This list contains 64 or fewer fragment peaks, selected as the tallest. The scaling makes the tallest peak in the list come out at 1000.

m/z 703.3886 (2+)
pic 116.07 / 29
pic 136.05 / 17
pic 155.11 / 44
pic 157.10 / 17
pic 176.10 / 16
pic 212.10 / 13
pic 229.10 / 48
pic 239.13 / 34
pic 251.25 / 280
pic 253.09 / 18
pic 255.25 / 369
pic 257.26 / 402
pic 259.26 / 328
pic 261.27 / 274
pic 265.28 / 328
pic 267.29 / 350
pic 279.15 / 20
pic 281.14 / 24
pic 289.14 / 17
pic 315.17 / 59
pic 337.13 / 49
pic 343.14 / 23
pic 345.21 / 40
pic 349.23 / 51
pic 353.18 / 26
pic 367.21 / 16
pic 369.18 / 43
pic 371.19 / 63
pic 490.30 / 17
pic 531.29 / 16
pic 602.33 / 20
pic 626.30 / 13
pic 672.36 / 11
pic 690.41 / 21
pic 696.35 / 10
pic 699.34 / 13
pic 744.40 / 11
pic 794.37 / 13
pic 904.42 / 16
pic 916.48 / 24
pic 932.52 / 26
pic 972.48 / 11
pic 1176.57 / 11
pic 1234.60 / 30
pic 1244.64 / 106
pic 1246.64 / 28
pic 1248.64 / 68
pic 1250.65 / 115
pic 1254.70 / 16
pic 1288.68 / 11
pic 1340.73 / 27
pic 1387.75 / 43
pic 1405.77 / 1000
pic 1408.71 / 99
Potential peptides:
  [TMTpro]-GQTVNAGVAER: fairly high, 90%
Mods: a TMTpro tag on the N-terminus; Formula: C52[13C]7H101N17[15N]2O20; Precursor mass error: -1.4 ppm; Explained intensity: 24%; Source protein: Menin (Men1, A0A9J7K6N4); Location: 208-218; Residues the ladder does not order: G1-Q2, T3-V4, V8-R11
Marked peaks:
pic 116.07 / 29 "unknown"
pic 136.05 / 17 "unknown"
pic 155.11 / 44 "unknown"
pic 157.10 / 17 "unknown"
pic 176.10 / 16 "unknown"
pic 212.10 / 13 "unknown"
pic 229.10 / 48 "unknown"
pic 239.13 / 34 "unknown"
pic 251.25 / 280 "unknown"
pic 253.09 / 18 "unknown"
pic 255.25 / 369 "unknown"
pic 257.26 / 402 "unknown"
pic 259.26 / 328 "unknown"
pic 261.27 / 274 "unknown"
pic 265.28 / 328 "unknown"
pic 267.29 / 350 "unknown"
pic 279.15 / 20 "unknown"
pic 281.14 / 24 "unknown"
pic 289.14 / 17 "unknown"
pic 315.17 / 59 "unknown"
pic 337.13 / 49 "unknown"
pic 343.14 / 23 "unknown"
pic 345.21 / 40 "unknown"
pic 349.23 / 51 "unknown"
pic 353.18 / 26 "unknown"
pic 367.21 / 16 "unknown"
pic 369.18 / 43 "unknown"
pic 371.19 / 63 "unknown"
pic 490.30 / 17 "b2"
pic 531.29 / 16 "y5"
pic 602.33 / 20 "y6"
pic 626.30 / 13 "unknown"
pic 672.36 / 11 "unknown"
pic 690.41 / 21 "b4"
pic 696.35 / 10 "unknown"
pic 699.34 / 13 "y7-NH3"
pic 744.40 / 11 "unknown"
pic 794.37 / 13 "unknown"
pic 904.42 / 16 "unknown"
pic 916.48 / 24 "y9"
pic 932.52 / 26 "b7"
pic 972.48 / 11 "unknown"
pic 1176.57 / 11 "unknown"
pic 1234.60 / 30 "unknown"
pic 1244.64 / 106 "unknown"
pic 1246.64 / 28 "unknown"
pic 1248.64 / 68 "unknown"
pic 1250.65 / 115 "unknown"
pic 1254.70 / 16 "unknown"
pic 1288.68 / 11 "unknown"
pic 1340.73 / 27 "unknown"
pic 1387.75 / 43 "unknown"
pic 1405.77 / 1000 "p"
pic 1408.71 / 99 "unknown"

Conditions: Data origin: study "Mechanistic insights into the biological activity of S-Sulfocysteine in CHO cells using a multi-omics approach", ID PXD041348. In terms of species, the sample is from Cricetulus griseus. The sample: run type: fraction series; strain: CHO-K1 GS; material: cells; extract: tryptic peptides, high pH reversed-phase fraction; fraction: fraction 1. The digest was prepared with trypsin. Data were collected on timsTOF Pro.